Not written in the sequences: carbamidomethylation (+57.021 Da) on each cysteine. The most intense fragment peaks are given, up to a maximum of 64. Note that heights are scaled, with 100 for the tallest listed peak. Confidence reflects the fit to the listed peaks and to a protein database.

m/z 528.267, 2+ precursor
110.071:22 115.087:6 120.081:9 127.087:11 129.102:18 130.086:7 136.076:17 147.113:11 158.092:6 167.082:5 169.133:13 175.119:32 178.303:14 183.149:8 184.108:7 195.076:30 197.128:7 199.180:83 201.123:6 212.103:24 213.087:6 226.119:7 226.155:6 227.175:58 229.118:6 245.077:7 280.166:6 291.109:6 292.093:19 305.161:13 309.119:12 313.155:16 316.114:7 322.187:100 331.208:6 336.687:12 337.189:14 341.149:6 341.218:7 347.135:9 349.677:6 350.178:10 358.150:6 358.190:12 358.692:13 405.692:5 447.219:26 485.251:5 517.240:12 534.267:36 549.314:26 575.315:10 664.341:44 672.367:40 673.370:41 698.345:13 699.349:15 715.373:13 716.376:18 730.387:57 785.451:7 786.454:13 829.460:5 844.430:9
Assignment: NPNPVPDFR
Confidence in the match: 0.99
Mods: none
Elemental formula: C47H70N14O14
Calculated monoisotopic mass: 1054.5196 Da
Bond coverage: 5 of 8
Protein match: Hemocytin (O3P69_017069, A0AAW0TU39)
Location: 5274-5282
Species: Scylla paramamosain
Order taken from the database: N1-P2, P4-V5, P6-D7
Assigned peaks:
120.081 → Imm-F
158.092 → y1-NH3
175.119 → y1
184.108 → a2
195.076 → b2-NH3
212.103 → b2
305.161 → y2-NH3
309.119 → b3-NH3
322.187 → y2
517.240 → y4-NH3
534.267 → y4
730.387 → y6
844.430 → y7

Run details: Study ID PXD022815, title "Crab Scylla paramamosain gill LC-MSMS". Species of origin: Scylla paramamosain. Digestion enzyme: trypsin. Acquisition details: instrument Orbitrap Fusion Lumos, fragmentation HCD.